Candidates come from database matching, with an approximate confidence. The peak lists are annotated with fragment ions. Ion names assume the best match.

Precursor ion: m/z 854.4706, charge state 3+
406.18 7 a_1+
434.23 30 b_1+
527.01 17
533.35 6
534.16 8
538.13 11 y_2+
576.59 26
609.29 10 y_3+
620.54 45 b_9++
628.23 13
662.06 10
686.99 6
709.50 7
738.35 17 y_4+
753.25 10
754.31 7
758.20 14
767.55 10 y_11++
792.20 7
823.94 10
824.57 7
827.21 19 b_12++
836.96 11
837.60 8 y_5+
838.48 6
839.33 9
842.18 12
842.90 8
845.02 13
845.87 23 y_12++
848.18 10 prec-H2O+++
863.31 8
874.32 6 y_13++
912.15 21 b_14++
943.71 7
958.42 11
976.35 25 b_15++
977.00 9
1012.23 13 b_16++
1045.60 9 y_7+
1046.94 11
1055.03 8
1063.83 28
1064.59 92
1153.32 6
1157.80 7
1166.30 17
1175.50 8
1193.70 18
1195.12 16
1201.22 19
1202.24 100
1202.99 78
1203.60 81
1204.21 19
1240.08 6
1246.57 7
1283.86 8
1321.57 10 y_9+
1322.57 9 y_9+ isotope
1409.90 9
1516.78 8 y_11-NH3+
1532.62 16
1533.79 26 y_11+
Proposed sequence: [TMTpro]-EPAVIGRPDFEHAVEASK[TMTpro] picked at isotope +1 90%
Mods: a TMTpro tag on the N-terminus and a TMTpro tag on K18
Molecular formula: C102[13C]14H184N26[15N]4O34
Calculated monoisotopic mass: 2559.3942 Da
Protein match: Nebulette (NEBL, O76041)
Species: Homo sapiens
Stretches of unproven order: P2-I5, P8-D9, F10-E11, S17-K18

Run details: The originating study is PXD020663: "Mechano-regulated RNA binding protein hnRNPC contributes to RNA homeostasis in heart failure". Source organism: Homo sapiens. The protein sample was treated with trypsin for digestion. Setup: Orbitrap Fusion Lumos, CID. The fragment scans are low resolution (about ±0.5 m/z).